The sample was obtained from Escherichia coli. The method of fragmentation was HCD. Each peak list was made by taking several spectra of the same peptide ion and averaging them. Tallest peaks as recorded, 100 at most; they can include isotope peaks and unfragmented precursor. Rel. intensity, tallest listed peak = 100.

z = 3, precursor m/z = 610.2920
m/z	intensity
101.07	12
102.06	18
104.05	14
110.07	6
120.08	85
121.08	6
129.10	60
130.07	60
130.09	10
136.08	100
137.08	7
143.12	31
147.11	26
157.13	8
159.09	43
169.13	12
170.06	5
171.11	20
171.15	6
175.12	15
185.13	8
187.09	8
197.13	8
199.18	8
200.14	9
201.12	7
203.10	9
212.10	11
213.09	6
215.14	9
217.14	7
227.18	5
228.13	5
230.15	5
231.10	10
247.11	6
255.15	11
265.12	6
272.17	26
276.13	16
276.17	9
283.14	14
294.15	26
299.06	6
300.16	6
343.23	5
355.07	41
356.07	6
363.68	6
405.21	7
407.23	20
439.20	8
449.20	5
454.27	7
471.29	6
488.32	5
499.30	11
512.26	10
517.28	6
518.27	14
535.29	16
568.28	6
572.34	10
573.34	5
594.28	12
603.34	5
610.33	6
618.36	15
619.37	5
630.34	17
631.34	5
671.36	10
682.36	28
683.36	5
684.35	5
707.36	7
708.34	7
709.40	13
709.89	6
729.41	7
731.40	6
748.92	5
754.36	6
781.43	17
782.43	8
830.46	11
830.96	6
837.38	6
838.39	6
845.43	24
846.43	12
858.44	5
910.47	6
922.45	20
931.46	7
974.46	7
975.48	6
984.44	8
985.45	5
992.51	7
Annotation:
Y immonium	136.08
F immonium	120.08
y1-H2O	129.10
W immonium	159.09
y5	682.36
y2	294.15
y1	147.11
y6	845.43
y3	407.23
E immonium	102.06
y6-CH4SO	781.43
y4	535.29
y2-H2O	276.13
y5-CH4SO	618.36
M immonium	104.05
y4-NH3	518.27
y6 M+1	846.43
Q immonium	101.07
y1-NH3	130.09
b2	276.17
YFQ internal	439.20
b7	984.44
y6-CH4SO M+1	782.43
b3	405.21
Y immonium M+1	137.08
y7	974.46
y7 M+1	975.48
F immonium M+1	121.08
y7-CH4SO	910.47
b4	568.28
b5	754.36
y4-CH4SO	471.29
y4-H2O	517.28
b7 M+1	985.45
y3-CH4SO	343.23
y2-CH4SO	230.15
y5 M+1	683.36
y5-CH4SO M+1	619.37
Ranked matches:
* FKEYWTEYFQIM[Oxidation]K 99%
Modified residues: oxidation on M12
Elemental formula: C89H121N17O23S
Calculated monoisotopic mass: 1827.8542 Da
Cleavages seen: 11 of 12
Protein: NADP-dependent malic enzyme (maeB, P76558)
Position in protein: 507-519
Order taken from the database: F1-K2